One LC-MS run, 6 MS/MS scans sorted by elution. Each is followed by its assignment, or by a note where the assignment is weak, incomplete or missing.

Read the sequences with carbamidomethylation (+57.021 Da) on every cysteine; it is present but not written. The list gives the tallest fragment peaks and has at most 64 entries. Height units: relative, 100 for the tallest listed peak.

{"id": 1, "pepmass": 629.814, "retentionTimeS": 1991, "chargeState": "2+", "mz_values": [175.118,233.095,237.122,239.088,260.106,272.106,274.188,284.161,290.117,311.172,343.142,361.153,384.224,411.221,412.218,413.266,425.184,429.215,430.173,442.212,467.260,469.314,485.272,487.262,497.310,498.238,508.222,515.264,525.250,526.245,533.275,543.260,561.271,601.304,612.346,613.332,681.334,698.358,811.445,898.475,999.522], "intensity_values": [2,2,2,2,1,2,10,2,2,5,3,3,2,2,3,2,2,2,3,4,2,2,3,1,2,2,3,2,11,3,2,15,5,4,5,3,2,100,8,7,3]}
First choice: AGMTSLPGGPQSR
Probability: 99%
Calculated mass: 1257.6136 Da
Protein's organism: Homo sapiens
Observed mass: 1257.613 Da
Order not fixed by the main ion series: A1-M3, P10-S12
Fragment matches:
y1	175.12
y4	487.26
y6	601.30
y7	698.36
y8	811.45
y9	898.48
y10	999.52
b3	260.11
b4	361.15
b6	561.27
y7-NH3	681.33
b4-H2O	343.14
b5-H2O	430.17
b6-H2O	543.26
a6	533.28
internal MT	233.10
internal GMT-H2O	272.11
internal GMT	290.12

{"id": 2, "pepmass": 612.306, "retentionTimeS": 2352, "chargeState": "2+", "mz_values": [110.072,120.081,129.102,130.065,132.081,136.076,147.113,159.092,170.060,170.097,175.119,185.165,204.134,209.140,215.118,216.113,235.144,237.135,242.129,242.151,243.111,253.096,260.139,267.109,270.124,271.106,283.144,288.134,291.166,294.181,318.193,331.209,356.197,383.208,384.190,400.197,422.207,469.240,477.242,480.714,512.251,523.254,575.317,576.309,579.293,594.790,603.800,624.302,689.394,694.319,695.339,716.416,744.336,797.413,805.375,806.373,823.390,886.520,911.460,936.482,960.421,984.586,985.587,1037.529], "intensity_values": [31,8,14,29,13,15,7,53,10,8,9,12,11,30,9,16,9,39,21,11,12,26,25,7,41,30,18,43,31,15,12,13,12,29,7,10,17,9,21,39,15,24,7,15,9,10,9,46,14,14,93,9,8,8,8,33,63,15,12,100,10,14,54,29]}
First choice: WTLQATTMSGK
Probability: 99%
Calculated mass: 1222.6016 Da
Protein's organism: Homo sapiens
Observed mass: 1222.597 Da
Order not fixed by the main ion series: none
Fragment matches:
y1	147.11
y2	204.13
y3	291.17
y4	422.21
y5	523.25
y6	624.30
y7	695.34
y8	823.39
y9	936.48
y10	1037.53
b2	288.13
y1-H2O	129.10
y8-NH3	806.37
b2-H2O	270.12
b3-H2O	383.21
b4-NH3	512.25
a2	260.14
parent-NH3++	603.80
internal LQ	242.15
immonium W	159.09

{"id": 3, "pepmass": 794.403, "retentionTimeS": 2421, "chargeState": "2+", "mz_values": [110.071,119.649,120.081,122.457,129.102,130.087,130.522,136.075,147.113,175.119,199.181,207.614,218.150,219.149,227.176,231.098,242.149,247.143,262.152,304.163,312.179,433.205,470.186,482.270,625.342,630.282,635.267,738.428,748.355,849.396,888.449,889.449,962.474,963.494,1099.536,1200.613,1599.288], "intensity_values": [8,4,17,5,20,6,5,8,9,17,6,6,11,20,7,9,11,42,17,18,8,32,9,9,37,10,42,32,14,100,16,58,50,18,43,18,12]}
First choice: VFIQHITLSDEER with an M+1 precursor
Probability: 85%
Next best: none of these [15%]
Calculated mass: 1585.8100 Da
Protein's organism: Homo sapiens
Observed mass: 1586.791 Da (M+1 peak)
Order not fixed by the main ion series: V1-F2, I3-Q4, S9-D10
Fragment matches:
y1	175.12
y2	304.16
y3	433.21
y5	635.27
y6	748.36
y7	849.40
y8	962.47
y9	1099.54
b2	247.14
b5	625.34
b6	738.43
a2	219.15
internal IQ	242.15
immonium H	110.07
immonium F	120.08

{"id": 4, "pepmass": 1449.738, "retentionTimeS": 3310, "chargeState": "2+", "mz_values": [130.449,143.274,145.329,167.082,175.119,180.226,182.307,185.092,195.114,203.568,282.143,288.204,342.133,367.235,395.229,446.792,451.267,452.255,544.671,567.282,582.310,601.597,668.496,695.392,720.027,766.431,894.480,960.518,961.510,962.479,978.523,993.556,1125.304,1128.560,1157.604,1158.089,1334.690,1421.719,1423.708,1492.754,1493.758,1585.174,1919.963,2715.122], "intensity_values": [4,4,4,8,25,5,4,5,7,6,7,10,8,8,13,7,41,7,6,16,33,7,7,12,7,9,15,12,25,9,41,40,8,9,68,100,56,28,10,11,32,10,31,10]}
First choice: VLNGEAPPSLGPSSVASPEDVQALMYLR with an M+1 precursor
Probability: 70%
Next best: VLN[Deamidated]GEAPPSLGPSSVASPEDVQALMYLR [20%]
Protein's organism: Homo sapiens
Observed mass: 2897.461 Da (M+1 peak)
Fragment matches for the first candidate:
y1	175.12
y2	288.20
y3	451.27
y4	582.31
y5	695.39
y6	766.43
y7	894.48
y8	993.56
y11	1334.69
y12	1421.72
y13	1492.75
y18	1919.96
y22++	1157.60
b10	978.52
b6-NH3	567.28
b10-H2O	960.52
b10-NH3	961.51
internal PS-H2O	167.08
internal PS	185.09
internal PP	195.11
internal PPS	282.14
internal PED	342.13
internal PPSL	395.23
internal PPSLG	452.26
y13 iso1	1493.76

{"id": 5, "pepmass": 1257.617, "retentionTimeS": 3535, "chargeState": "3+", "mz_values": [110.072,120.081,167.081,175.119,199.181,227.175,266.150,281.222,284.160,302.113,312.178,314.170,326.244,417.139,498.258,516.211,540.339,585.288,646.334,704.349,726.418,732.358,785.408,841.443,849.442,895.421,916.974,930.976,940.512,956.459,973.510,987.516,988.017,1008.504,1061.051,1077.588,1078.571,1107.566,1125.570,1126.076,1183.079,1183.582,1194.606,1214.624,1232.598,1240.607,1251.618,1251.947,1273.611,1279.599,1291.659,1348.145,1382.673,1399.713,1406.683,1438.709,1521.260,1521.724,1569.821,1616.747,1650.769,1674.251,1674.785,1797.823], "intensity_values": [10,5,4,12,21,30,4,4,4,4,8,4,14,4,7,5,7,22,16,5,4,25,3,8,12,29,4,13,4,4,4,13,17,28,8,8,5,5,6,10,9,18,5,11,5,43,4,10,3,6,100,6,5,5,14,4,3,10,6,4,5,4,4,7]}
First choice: ILVVDWDVHHGQGIQYLFEDDPSVLYFSWHR
Probability: 99%
Calculated mass: 3769.8318 Da
Protein's organism: Homo sapiens
Observed mass: 3769.829 Da
Order not fixed by the main ion series: V4-D5, G11-Q12, G13-I14
Fragment matches:
y1	175.12
y2	312.18
y3	498.26
y4	585.29
y5	732.36
y6	895.42
y7	1008.50
y8	1107.57
y9	1194.61
y10	1291.66
y10++	646.33
y11	1406.68
y12	1521.72
y13	1650.77
y14	1797.82
b2	227.18
b3	326.24
b5	540.34
b6	726.42
b7	841.44
b8	940.51
b10	1214.62
b12	1399.71
b14	1569.82
b14++	785.41
b15++	849.44
b16++	930.98
b17++	987.52
b18++	1061.05
b19++	1125.57
b20++	1183.08
b21++	1240.61
b25++	1438.71
b12-NH3	1382.67
a2	199.18
parent-H2O+++	1251.62
parent-NH3+++	1251.95
internal PSV-H2O	266.15
internal PSV	284.16
internal DW	302.11
internal VVD	314.17
internal DWD	417.14
internal VDWD	516.21
immonium H	110.07
immonium F	120.08
b17++ iso1	988.02
b19++ iso1	1126.08
b20++ iso1	1183.58

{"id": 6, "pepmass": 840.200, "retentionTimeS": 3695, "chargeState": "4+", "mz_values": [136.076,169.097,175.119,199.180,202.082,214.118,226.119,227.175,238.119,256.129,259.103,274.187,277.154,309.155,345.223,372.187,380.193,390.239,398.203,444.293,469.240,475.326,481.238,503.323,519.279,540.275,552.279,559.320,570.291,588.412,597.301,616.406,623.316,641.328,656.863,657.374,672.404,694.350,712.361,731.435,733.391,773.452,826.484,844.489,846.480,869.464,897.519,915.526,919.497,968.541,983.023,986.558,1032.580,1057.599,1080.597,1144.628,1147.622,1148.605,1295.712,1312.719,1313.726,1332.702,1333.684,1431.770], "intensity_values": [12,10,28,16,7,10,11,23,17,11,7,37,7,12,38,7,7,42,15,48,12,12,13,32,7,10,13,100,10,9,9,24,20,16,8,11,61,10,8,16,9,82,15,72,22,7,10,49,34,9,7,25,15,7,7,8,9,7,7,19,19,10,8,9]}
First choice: LLYLLDGMLDGQVNSGIAATPASAAAATLDVAVR
Probability: 99%
Calculated mass: 3356.7650 Da
Protein's organism: Homo sapiens
Observed mass: 3356.771 Da
Order not fixed by the main ion series: G7-M8, D10-T20, P21-A22
Fragment matches:
y1	175.12
y2	274.19
y3	345.22
y4	444.29
y5	559.32
y6	672.40
y7	773.45
y8	844.49
y9	915.53
y10	986.56
y11	1057.60
y12	1144.63
y14	1312.72
y14++	656.86
b2	227.18
b3	390.24
b4	503.32
b5	616.41
b6	731.44
b8	919.50
b9	1032.58
y8-H2O	826.48
y9-H2O	897.52
a2	199.18
a4	475.33
a5	588.41
internal PA	169.10
internal NS	202.08
internal VN	214.12
internal PAS-H2O	238.12
internal PAS	256.13
internal NSG	259.10
internal LY	277.15
internal NSGI	372.19
internal PASAA	398.20
internal PASAAA	469.24
immonium Y	136.08
y14 iso1	1313.73

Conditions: Derived from Homo sapiens. Proteolysis was carried out with trypsin. Ions fragmented via HCD.